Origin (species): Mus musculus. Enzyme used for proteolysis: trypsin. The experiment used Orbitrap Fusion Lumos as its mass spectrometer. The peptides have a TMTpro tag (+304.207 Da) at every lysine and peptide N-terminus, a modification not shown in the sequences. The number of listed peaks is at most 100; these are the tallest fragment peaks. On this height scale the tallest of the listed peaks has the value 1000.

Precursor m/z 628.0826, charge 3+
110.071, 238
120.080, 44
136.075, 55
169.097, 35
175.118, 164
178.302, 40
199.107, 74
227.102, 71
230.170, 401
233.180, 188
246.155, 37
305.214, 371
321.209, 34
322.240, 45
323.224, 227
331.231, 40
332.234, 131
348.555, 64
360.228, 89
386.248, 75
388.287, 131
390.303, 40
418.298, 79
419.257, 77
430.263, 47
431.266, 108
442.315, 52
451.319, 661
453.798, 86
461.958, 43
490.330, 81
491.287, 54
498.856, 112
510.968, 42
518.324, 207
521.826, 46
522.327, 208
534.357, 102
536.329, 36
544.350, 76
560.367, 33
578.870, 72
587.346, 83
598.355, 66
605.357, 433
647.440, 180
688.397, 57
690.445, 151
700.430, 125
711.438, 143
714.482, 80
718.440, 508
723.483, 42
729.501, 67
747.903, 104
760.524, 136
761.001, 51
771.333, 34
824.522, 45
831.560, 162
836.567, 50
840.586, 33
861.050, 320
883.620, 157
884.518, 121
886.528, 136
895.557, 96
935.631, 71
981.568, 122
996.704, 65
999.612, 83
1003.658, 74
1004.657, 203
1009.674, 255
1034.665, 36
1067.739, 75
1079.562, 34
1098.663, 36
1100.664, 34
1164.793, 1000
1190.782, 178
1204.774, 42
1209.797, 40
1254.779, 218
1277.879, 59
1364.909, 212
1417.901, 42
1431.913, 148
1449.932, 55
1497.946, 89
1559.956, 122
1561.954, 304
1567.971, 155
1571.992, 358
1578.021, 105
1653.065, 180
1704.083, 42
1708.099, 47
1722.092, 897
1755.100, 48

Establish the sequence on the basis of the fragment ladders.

For precursor m/z 628.0826 and charge 3+: neutral mass 1881.226 Da.

y ladder (C-terminus first), start = water + proton (19.018):
y1 451.319: +432.301 = K(+304.21)
y2 883.620: +432.301 = K(+304.21)
y3 996.704: +113.084 = L/I
y4 1067.739: +71.035 = A
y5 1164.793: +97.054 = P
y6 1277.879: +113.086 = L/I
y7 1364.909: +87.030 = S
Between the last y ion and the whole peptide (MH+): 517.32 = possibly G + R, or N + V, after taking off the terminal +304.21

In the b series, reading runs from the N-terminus and begins at a proton (1.007):
b? 419.257: +418.250 = perhaps N, or G + G, after taking off the terminal +304.21
b? 518.324: +99.067 = V
b? 605.357: +87.033 = S
b? 718.440: +113.083 = L/I
b? 886.528: +168.088 = possibly A + P
b? 999.612: +113.084 = L/I
b? 1431.913: +432.301 = K(+304.21)
MH+ minus water minus the last b ion: 432.31 = K(+304.21)

These singly charged ions give only part of the sequence: [gap 418.250]VSLPALKK. Mass does not tell L from I, so L stands for either.

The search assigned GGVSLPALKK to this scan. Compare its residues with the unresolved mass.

The gap of 418.250 is (+304.21)-GG, calculated 418.250.
Peptide mass: 1881.223 Da (calculated).

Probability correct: 99%
Assigned peaks: [(305.214, "whole tag"), (419.257, "b2"), (442.315, "y2^2"), (451.319, "y1"), (490.330, "a3"), (498.856, "y3^2"), (518.324, "b3"), (587.346, "b4-18"), (605.357, "b4"), (690.445, "a5"), (700.430, "b5-18"), (714.482, "PALK internal"), (718.440, "b5"), (723.483, "y8-18^2"), (761.001, "y9^2"), (883.620, "y2"), (886.528, "b7"), (996.704, "y3"), (999.612, "b8"), (1067.739, "y4"), (1164.793, "y5"), (1277.879, "y6"), (1364.909, "y7"), (1431.913, "b9")]